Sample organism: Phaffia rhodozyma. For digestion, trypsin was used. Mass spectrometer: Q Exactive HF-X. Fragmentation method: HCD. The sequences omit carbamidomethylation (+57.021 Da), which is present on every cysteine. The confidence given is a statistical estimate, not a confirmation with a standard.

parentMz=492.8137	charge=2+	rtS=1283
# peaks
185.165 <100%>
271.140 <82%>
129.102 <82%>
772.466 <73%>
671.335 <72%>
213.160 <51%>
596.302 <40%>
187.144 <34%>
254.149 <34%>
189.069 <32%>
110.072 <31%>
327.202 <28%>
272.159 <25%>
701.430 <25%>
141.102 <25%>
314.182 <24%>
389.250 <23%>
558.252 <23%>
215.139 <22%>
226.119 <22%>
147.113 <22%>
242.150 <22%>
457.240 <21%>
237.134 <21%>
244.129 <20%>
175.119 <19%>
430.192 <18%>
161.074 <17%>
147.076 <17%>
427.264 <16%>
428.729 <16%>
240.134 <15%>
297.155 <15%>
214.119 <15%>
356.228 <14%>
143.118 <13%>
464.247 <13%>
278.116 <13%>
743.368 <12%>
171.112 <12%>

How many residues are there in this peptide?
8 residues in total.

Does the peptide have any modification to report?
Yes, the peptide carries a diglycine remnant of ubiquitin on K7.

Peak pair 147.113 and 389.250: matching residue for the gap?
The spacing comes out at 242.137. That corresponds to lysine (K) with a diglycine remnant of ubiquitin, residue mass 242.138.

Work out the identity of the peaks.
mz,ion
147.113,y1 +K
389.250,y2 +K(gg)
701.430,y5 +AQL
772.466,y6 +A
213.160,b2 +LV
129.102,y1-H2O
185.165,a2
242.150,int VAA
271.140,int AAQ

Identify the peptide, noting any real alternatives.
LVAAQLK(gg)K (0.98)